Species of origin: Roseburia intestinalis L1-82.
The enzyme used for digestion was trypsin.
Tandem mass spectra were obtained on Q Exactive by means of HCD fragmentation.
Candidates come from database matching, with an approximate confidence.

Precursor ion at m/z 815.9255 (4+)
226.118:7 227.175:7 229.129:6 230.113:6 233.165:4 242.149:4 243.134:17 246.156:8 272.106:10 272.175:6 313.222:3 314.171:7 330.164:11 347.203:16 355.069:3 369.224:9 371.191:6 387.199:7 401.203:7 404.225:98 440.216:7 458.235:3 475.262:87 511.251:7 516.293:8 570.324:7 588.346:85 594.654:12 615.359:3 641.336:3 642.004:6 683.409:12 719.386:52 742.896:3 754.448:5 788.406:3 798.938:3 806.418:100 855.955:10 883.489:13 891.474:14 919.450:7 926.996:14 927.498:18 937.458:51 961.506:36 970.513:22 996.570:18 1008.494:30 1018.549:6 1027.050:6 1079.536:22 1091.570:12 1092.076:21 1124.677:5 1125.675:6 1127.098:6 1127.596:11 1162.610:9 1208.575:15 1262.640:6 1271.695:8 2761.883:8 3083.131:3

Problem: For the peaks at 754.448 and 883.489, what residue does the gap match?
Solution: Spacing 129.041 -> glutamate (E), residue mass 129.043.

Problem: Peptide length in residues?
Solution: Number of residues: 31.

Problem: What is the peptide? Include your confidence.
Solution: AKLQEIAELKM(ox)PDLNAASLEAAMSMIAGTAR
Probability correct: 0.99

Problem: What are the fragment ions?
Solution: y8+ 806.418; y4+ 404.225; y5+ 475.262; y6+ 588.346; y7+ 719.386; y9+ 937.458; b18-H2O++ 961.506; y10+ 1008.494; y11+ 1079.536; b18++ 970.513; b20++ iso1 1092.076; b17++ iso1 927.498; b9+ 996.570; internal EI 243.134; y3+ 347.203; y12+ 1208.575; b17++ 926.996; b16++ 891.474; b8+ 883.489; b20++ 1091.570; b16+++ 594.654; b6+ 683.409; b21++ iso1 1127.596; internal SLE 330.164; b15++ 855.955; b22++ 1162.610; y2+ 246.156; b11+ 1271.695; internal EIA 314.171; y9-H2O+ 919.450; y4-NH3+ 387.199; internal PDLN 440.216; internal PDLNA 511.251; internal ASLE 401.203; b5+ 570.324; b21++ 1127.098; internal AAS 230.113; y2-NH3+ 229.129; b24-H2O++ 1262.640; b19-NH3++ 1018.549; b19++ 1027.050; internal LQE 371.191; b10+ iso1 1125.675; b10+ 1124.677; b7+ 754.448; internal LQ 242.149; b14++ 798.938; b3+ 313.222; y8-H2O+ 788.406; y5-NH3+ 458.235